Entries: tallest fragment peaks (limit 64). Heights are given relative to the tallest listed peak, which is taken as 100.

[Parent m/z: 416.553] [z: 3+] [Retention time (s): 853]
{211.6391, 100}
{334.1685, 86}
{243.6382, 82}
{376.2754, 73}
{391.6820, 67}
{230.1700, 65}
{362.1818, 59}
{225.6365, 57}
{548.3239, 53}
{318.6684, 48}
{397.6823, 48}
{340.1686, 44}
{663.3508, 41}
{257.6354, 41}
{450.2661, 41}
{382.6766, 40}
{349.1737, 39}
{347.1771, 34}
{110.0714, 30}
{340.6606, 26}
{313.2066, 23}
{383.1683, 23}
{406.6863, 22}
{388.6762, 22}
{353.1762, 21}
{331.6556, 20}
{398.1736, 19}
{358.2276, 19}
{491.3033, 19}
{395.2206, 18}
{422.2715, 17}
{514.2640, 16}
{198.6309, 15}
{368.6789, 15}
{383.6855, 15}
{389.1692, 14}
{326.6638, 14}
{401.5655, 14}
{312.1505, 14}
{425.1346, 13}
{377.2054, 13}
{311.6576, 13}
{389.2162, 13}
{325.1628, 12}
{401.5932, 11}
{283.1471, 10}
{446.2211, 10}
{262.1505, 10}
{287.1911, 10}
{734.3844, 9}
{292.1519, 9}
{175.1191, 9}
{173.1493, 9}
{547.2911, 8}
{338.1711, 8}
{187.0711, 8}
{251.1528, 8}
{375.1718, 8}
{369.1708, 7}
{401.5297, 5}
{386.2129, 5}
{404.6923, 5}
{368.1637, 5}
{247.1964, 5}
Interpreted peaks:
376.2754  y1
491.3033  y2
548.3239  y3
663.3508  y4
734.3844  y5
377.2054  b1
514.2640  b2
257.6354  b2++
450.2661  b2-CH4SO
395.2206  parent-CH4SO+++
110.0714  imm H
230.1700  intact tag
Possible identities:
  (+229.16)-M(+15.99)HADGDK(+229.16) (confidence 99%)
Mods: a TMT 6/10/11-plex tag on the N-terminus, oxidation on M1 and a TMT 6/10/11-plex tag on K7
Formula: C46[13C]8H88N12[15N]2O17S
Matched intensity: 26%
Cleavages seen: 6 of 6
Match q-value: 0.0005
From protein: AN1-type zinc finger protein 1 (Zfand1, A6IH39)
Residues: 150-156
Protein's organism: Rattus norvegicus
Order taken from the database: none

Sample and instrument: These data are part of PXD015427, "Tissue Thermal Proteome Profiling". The biological material was derived from Rattus norvegicus. The digesting enzyme was trypsin. Fragmentation by HCD; spectra measured on Q Exactive.